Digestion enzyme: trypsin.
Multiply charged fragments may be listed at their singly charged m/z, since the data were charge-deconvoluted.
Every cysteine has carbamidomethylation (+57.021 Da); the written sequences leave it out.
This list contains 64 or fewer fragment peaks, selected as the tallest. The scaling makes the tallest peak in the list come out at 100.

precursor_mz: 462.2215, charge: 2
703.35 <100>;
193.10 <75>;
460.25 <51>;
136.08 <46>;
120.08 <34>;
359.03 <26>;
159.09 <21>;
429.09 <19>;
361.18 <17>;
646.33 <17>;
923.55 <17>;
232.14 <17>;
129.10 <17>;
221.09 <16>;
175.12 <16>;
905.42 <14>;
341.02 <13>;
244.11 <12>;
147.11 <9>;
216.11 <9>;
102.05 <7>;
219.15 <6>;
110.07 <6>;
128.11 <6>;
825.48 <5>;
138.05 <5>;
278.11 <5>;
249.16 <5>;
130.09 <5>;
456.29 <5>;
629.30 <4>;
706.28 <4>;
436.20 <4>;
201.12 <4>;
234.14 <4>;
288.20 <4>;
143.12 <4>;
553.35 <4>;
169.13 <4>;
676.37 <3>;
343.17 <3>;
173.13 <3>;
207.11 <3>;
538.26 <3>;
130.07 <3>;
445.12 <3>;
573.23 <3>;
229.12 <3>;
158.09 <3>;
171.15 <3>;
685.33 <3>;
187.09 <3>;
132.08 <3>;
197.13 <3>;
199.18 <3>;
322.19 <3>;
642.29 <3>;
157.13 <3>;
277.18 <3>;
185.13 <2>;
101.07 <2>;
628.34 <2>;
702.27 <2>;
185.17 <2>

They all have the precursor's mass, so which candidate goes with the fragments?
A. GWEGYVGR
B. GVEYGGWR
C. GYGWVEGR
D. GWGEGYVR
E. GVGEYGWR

Best fit: C
Matching the b and y ions to the spectrum gives 3 for A, 1 for B, 8 for C, 2 for D and 1 for E.

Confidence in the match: 0.99
Annotated peaks: imm. E at 102.05, imm. Y at 136.08, y1-NH3 at 158.09, imm. W at 159.09, y1 at 175.12, a2 at 193.10, internal VE-CO at 201.12, internal GW-CO at 216.11, b2 at 221.09, internal VE at 229.12, y2 at 232.14, internal GW at 244.11, b3 at 278.11, y3-H2O at 343.17, y3 at 361.18, y4 at 460.25, y5-NH3 at 629.30, y5 at 646.33, y6 at 703.35